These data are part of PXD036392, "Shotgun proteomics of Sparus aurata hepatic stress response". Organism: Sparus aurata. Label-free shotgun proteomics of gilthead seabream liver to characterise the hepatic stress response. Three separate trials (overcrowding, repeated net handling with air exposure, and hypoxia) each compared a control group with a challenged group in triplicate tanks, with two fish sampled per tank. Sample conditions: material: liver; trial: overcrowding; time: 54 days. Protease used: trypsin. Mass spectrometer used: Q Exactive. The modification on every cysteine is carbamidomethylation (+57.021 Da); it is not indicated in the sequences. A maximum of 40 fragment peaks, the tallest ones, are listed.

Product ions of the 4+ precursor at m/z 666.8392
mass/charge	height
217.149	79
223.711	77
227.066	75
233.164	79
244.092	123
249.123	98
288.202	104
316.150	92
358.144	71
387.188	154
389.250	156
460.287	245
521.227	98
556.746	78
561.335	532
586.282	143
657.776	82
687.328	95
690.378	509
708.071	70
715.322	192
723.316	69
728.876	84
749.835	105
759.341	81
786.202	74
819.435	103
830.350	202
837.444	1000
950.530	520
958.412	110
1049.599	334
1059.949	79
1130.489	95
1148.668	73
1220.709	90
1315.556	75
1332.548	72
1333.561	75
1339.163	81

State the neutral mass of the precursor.
Using (m/z − 1.00728) × 4, the mass is 2663.328 Da.

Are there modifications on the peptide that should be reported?
Nope.

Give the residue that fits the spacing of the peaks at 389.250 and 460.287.
Taking the difference yields 71.037, in agreement with alanine (A), residue mass 71.037.

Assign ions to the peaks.
288.202 [y2 +LR] | 389.250 [y3 +T] | 460.287 [y4 +A] | 561.335 [y5 +T] | 690.378 [y6 +E] | 837.444 [y7 +F] | 950.530 [y8 +L] | 1049.599 [y9 +V] | 1148.668 [y10 +V] | 586.282 [b6] | 715.322 [b7 +E] | 830.350 [b8 +D] | 958.412 [b9 +Q] | 1130.489 [b11 +TA] | 1332.548 [b13 +SD] | 723.316 [b14++ +L] | 819.435 [y7-H2O] | 249.123 [b5-H2O++] | 521.227 [b10-H2O++] | 556.746 [b11-H2O++] | 657.776 [b13-H2O++] | 749.835 [b15-H2O++] | 687.328 [a7] | 244.092 [int DQ] | 316.150 [int SDL] | 387.188 [int ASDL] | 1333.561 [b13 isotope]

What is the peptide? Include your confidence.
KVGDDAEDQTASDLAVVLFETATLR (99%)